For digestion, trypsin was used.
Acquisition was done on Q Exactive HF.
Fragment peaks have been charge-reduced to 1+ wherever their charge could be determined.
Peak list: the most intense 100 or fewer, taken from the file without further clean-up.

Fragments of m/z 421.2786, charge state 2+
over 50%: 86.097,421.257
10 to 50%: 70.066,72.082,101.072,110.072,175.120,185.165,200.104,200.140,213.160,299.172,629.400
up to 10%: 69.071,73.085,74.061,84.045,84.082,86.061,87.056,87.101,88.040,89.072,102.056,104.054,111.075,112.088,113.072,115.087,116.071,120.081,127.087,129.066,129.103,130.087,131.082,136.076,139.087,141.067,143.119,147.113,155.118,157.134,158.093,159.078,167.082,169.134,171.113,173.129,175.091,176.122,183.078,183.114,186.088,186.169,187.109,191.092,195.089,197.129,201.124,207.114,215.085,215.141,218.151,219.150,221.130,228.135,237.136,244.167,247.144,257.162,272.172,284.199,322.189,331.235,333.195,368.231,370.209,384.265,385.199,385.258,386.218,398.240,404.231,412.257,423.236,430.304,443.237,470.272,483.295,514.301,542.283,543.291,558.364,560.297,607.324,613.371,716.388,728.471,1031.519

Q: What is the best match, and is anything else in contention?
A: IVAQVIAK
ID confidence: secure, 99%

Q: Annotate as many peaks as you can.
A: 72.082 V immonium, 73.085 V immonium isotope, 84.045 Q-NH3 immonium, 84.082 K-NH3 immonium, 86.097 L/I immonium, 87.101 L/I immonium isotope, 101.072 Q immonium, 129.103 y1-H2O, 130.087 y1-NH3, 143.119 int(VA-CO), 147.113 y1, 171.113 int(VA), 185.165 a2, 186.169 a2 isotope, 200.104 int(AQ), 200.140 y2-H2O, 201.124 y2-NH3, 213.160 b2, 218.151 y2, 228.135 int(QV), 284.199 b3, 299.172 int(VAQ), 331.235 y3, 384.265 a4, 398.240 int(VAQV), 412.257 b4, 430.304 y4, 558.364 y5, 629.400 y6, 728.471 y7

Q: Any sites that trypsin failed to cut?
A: Zero missed sites.

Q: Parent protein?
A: DNA topoisomerase (ATP-hydrolyzing) (gyrB2, A0ABY3YWQ7), residues 405 to 412.